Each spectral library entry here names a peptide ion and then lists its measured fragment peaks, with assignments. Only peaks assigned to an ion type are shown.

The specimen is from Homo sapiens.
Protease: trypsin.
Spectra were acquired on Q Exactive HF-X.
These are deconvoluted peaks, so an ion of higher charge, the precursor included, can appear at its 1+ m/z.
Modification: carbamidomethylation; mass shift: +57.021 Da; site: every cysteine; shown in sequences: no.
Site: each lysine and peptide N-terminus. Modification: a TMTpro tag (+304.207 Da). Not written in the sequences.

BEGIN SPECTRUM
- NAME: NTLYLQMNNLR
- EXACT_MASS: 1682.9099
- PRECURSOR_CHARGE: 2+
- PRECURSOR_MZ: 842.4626
112.087 -> I=6 immonium R-NH3
136.076 -> I=30 immonium Y
158.093 -> I=19 y1-NH3
175.119 -> I=100 y1
271.176 -> I=13 y2-NH3
288.203 -> I=14 y2
305.214 -> I=35 cleaved tag
385.220 -> I=14 y3-NH3
391.264 -> I=8 a1
402.248 -> I=8 y3
419.258 -> I=23 b1
492.312 -> I=7 a2
499.263 -> I=13 y4-NH3
516.292 -> I=6 y4
520.306 -> I=28 b2
605.397 -> I=11 a3
633.391 -> I=40 b3
647.329 -> I=10 y5
768.463 -> I=9 a4
775.390 -> I=11 y6
796.455 -> I=50 b4
888.473 -> I=22 y7
909.539 -> I=20 b5
1037.600 -> I=18 b6
1051.538 -> I=32 y8
1164.623 -> I=23 y9
1265.676 -> I=26 y10
END SPECTRUM
Confidence in the match: 99%

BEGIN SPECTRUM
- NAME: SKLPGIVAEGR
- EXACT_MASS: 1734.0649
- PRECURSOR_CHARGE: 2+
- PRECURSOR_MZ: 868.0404
112.087 -> I=2 immonium R-NH3
175.119 -> I=6 y1
232.141 -> I=12 y2
305.214 -> I=9 cleaved tag
392.246 -> I=3 b1
432.220 -> I=2 y4
531.288 -> I=2 y5
546.357 -> I=3 b5++
798.447 -> I=14 y8
824.550 -> I=4 b2
859.037 -> I=2 p-H2O++
909.638 -> I=2 a3
911.532 -> I=4 y9
937.635 -> I=6 b3
1176.798 -> I=3 a6
1204.792 -> I=5 b6
1303.858 -> I=5 b7
1343.823 -> I=2 y10
1374.901 -> I=3 b8
1503.942 -> I=2 b9
1735.074 -> I=100 p
END SPECTRUM
Confidence in the match: 99%